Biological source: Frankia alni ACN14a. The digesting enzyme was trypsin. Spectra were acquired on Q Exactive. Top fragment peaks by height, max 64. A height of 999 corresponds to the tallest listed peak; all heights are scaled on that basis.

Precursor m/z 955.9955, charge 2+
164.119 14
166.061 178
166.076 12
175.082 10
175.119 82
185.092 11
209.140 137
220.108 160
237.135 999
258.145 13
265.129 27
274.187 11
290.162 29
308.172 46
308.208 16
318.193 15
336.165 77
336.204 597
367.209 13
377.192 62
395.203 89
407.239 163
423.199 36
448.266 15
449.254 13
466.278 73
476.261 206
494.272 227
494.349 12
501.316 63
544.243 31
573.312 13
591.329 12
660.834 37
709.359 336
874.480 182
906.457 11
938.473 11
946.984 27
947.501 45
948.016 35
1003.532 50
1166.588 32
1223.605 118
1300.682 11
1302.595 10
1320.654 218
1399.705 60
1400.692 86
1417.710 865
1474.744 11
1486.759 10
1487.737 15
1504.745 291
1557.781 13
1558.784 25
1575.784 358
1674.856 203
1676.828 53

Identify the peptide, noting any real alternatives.
VHVASPPGYEPFEQVVR, probability 99%

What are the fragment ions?
175.119  y1
185.092  internal SP
209.140  a2
237.135  b2
258.145  internal VAS
274.187  y2
308.172  internal HVA
308.208  a3
318.193  b3-18
336.204  b3
395.203  internal HVAS
407.239  b4
466.278  a5
476.261  b5-18
494.272  b5
501.316  y4
544.243  internal PPGYE
573.312  b6-18
591.329  b6
660.834  y11^2
709.359  y12^2
874.480  y7
906.457  y16^2
946.984  precursor-18^2
1003.532  y8
1166.588  y9
1223.605  y10
1320.654  y11
1399.705  y12-18
1400.692  y12-17
1417.710  y12
1504.745  y13
1557.781  y14-18
1558.784  y14-18 isotope
1575.784  y14
1674.856  y15

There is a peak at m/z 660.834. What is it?
The ion at m/z 660.834 is y11^2, corresponding to the last 11 residues (PGYEPFEQVVR), charge 2+.